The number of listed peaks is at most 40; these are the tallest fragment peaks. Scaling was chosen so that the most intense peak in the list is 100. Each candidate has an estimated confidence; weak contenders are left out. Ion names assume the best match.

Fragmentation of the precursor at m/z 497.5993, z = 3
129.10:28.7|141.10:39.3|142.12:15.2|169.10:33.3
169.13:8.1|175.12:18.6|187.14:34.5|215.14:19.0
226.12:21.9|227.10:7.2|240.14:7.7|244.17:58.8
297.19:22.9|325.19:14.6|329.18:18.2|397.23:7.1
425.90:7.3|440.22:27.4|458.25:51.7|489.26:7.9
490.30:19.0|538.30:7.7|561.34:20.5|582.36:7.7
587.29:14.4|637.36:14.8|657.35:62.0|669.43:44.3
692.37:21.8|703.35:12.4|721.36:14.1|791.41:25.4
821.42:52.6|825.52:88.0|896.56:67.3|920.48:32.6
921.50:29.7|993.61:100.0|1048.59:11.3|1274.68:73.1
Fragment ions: 175.12: y1 +R | 489.26: y3 +WQ | 657.35: y5 +PA | 329.18: y5++ | 440.22: b4 | 721.36: b7 +PPS | 703.35: b7-H2O
Potential peptides:
1. ARPDPPSIPAWQR	highly likely
Molecular formula: C67H103N21O18 | Theoretical neutral mass: 1489.7790 Da | Precursor mass error: -2.0 ppm | Backbone bonds with an ion: 5 of 12 | From protein: Peroxisomal membrane protein PEX14 (LOC113498995, A0A7E5W396) | Measured neutral mass: 1489.776 Da

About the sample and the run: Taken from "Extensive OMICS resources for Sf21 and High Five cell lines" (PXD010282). The study's record names Spodoptera frugiperda and Trichoplusia ni. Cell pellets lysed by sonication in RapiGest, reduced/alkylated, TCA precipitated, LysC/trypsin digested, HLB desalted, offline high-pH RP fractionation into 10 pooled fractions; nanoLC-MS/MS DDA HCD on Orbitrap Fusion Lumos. Experimental condition: strain: High Five; material: cells; extract: tryptic peptides, high pH reversed-phase prefractionated; method: MaxQuant Andromeda peak list, HCD FTMS. enzyme=trypsin. Peaks come from MaxQuant's processed lists, in which most multiply charged fragments are given as 1+.